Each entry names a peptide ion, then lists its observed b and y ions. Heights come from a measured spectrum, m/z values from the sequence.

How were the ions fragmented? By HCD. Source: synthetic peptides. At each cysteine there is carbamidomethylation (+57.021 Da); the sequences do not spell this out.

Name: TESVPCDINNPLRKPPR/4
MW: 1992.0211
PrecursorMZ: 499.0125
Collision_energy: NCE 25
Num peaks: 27
175.1190 1 y1
185.1159 1 y3++
231.0975 18 b2
288.5240 1 y7+++
318.1296 4 b3
326.5383 1 y8+++
364.5526 1 y9+++
369.2245 1 y3
402.2473 3 y10+++
417.1980 7 b4
432.2823 3 y7++
440.5896 1 y11+++
489.3038 5 y8++
493.9331 3 y12+++
497.3195 1 y4
514.2507 1 b5
526.2841 100 y13+++
546.3253 37 y9++
559.3069 12 y14+++
588.3176 4 y15+++
602.8673 15 y10++
631.3317 1 y16+++
660.3807 26 y11++
674.2814 1 b6
740.3961 6 y12++
788.9225 20 y13++
789.3083 4 b7

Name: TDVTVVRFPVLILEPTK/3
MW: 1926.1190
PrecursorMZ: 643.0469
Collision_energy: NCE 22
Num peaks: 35
217.0819 24 b2
316.1503 17 b3
345.2133 3 y3
350.7156 2 y6++
386.2216 3 b7++
407.2577 3 y7++
417.1980 8 b4
459.7558 3 b8++
474.2558 4 y4
505.3182 6 y9++
508.2822 6 b9++
516.2664 4 b5
557.8164 10 b10++
578.8525 2 y10++
587.3399 11 y5
614.3585 8 b11++
615.3348 2 b6
656.9030 10 y11++
670.9005 6 b12++
700.4240 14 y6
706.4372 47 y12++
727.4425 2 b13++
755.9714 35 y13++
771.4359 2 b7
791.9638 1 b14++
806.4952 100 y14++
813.5081 18 y7
856.0295 55 y15++
912.5764 3 y8
913.5429 7 y16++
918.5043 5 b8
1009.6292 4 y9
1114.6255 4 b10
1156.6976 1 y10
1227.7096 3 b11

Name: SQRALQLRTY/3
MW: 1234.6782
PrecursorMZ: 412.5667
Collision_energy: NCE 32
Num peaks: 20
182.0812 22 y1
186.6031 15 b3++
216.0979 7 b2
222.1217 9 b4++
276.6606 2 y4++
278.6637 4 b5++
283.1288 12 y2
372.1990 44 b3
439.2299 28 y3
443.2361 47 b4
477.2856 7 b8++
510.8011 42 y8++
552.3140 100 y4
556.3202 40 b5
574.8304 31 y9++
680.3726 71 y5
684.3787 8 b6
793.4567 7 y6
797.4628 1 b7
864.4938 4 y7

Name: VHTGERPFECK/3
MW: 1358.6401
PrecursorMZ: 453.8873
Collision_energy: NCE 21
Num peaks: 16
147.1128 1 y1
237.1346 32 b2
307.1435 9 y2
338.1823 3 b3
340.6774 2 b6++
418.7078 1 y6++
436.1860 1 y3
462.7379 1 b8++
483.2291 1 y7++
511.7398 11 y8++
524.2463 1 b5
527.2593 7 b9++
562.2637 100 y9++
607.2746 3 b10++
630.7932 8 y10++
680.3073 2 y5

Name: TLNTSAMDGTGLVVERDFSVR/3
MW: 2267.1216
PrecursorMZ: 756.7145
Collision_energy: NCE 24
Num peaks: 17
175.1190 5 y1
215.1390 36 b2
329.1819 13 b3
430.2296 10 b4
508.2878 4 y4
517.2617 3 b5
588.2988 2 b6
638.8541 5 y11++
717.8886 27 y13++
775.4021 29 y14++
840.9223 55 y15++
876.4409 58 y16++
919.9569 72 y17++
954.4620 3 b18++
970.4807 48 y18++
992.4354 1 b10
1027.5022 100 y19++

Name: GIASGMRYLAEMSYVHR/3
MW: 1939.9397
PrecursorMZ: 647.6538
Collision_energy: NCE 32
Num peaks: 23
171.1128 24 b2
175.1190 13 y1
242.1499 9 b3
287.6584 1 y4++
312.1779 5 y2
331.1745 3 y5++
396.6947 2 y6++
411.2463 7 y3
574.3096 9 y4
661.3416 22 y5
712.8588 1 y11++
778.3790 5 y12++
792.3821 16 y6
806.8898 21 y13++
836.4083 4 b8
850.4058 54 y14++
885.9244 100 y15++
921.4247 8 y7
949.4924 2 b9
992.4619 7 y8
1020.5295 4 b10
1149.5721 10 b11
1268.6093 2 y10

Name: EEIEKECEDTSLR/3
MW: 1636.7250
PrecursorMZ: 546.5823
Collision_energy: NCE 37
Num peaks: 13
175.1190 45 y1
259.0925 17 b2
288.2030 13 y2
375.2350 53 y3
476.2827 100 y4
569.2639 58 y9++
591.3097 79 y5
633.7852 20 y10++
690.3272 9 y11++
720.3522 45 y6
880.3829 76 y7
1009.4255 83 y8
1137.5205 15 y9

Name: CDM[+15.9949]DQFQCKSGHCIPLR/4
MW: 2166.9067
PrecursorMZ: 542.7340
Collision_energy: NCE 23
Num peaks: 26
175.1190 11 y1
276.0649 19 b2
329.6889 19 y5++
385.2558 100 y3
398.2184 3 y6++
423.1003 10 b3
452.5605 9 y11+++
470.2451 10 y8++
498.3398 20 y4
501.5833 31 y12+++
504.1884 31 b12+++
534.2925 19 y9++
538.1272 23 b4
544.2695 48 y13+++
557.5320 56 b13+++
582.6119 44 y14+++
595.2267 32 b14+++
614.3079 49 y10++
631.6237 81 y15+++
658.3705 30 y5
666.1858 28 b5
669.9659 47 y16+++
678.3372 28 y11++
751.8714 12 y12++
755.7791 26 b12++
835.7944 11 b13++